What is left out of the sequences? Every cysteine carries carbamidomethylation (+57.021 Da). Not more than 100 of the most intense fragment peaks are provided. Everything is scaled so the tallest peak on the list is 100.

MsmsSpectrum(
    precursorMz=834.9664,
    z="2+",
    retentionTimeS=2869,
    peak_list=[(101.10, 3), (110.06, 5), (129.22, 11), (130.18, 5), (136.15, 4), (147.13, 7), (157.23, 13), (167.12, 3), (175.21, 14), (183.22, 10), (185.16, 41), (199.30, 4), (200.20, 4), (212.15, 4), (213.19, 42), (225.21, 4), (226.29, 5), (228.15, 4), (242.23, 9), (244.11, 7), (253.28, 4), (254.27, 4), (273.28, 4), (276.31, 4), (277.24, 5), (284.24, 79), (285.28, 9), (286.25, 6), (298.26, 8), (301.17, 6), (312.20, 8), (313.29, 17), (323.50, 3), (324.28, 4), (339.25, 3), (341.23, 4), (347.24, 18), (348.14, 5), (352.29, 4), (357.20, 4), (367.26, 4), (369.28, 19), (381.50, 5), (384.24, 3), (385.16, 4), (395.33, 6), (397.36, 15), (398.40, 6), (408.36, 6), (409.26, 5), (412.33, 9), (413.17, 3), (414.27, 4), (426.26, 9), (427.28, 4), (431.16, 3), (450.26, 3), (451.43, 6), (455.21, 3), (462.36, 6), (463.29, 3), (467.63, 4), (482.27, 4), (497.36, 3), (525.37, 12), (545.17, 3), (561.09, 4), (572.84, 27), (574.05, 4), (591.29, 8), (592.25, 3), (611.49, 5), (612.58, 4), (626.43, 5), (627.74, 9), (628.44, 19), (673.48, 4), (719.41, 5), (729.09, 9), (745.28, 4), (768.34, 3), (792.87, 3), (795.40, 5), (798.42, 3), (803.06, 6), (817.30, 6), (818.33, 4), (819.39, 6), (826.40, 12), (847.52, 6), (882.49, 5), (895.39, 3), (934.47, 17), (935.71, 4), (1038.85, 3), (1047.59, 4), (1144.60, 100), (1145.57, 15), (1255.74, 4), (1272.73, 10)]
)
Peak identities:
y1 +R 175.21
y2 +T 276.31
y3 +A 347.24
y4 +D 462.36
y5 +E 591.29
y6 +K 719.41
y7 +Q 847.52
y8 +S 934.47
y9 +I 1047.59
y10 +P 1144.60
y10(2+) 572.84
y11 +Q 1272.73
y13(2+) +AL 729.09
b2 +VI 213.19
b3 +A 284.24
b4 +L 397.36
b5 +Q 525.37
y1-H2O 157.23
y11-NH3 1255.74
a2 185.16
a4 369.28
a5 497.36
y5 13C 592.25
y10 13C 1145.57
Candidates, best first:
1. VIALQPISQKEDATR - 99%
Mods: none | Formula: C72H125N21O24 | Calculated mass: 1667.9206 Da | Error: -1.4 ppm | Cleavages seen: 13 of 14 | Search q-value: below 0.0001 | Measured neutral mass: 1667.918 Da

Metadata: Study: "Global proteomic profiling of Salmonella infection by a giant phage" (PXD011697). Conditions of this sample: organism: Salmonella enterica serovar Typhimurium; material: cells; medium: M9CA medium with glucose. The peptides result from digestion with trypsin. MS used: Orbitrap Fusion Lumos. The fragment scans are low resolution (about ±0.5 m/z).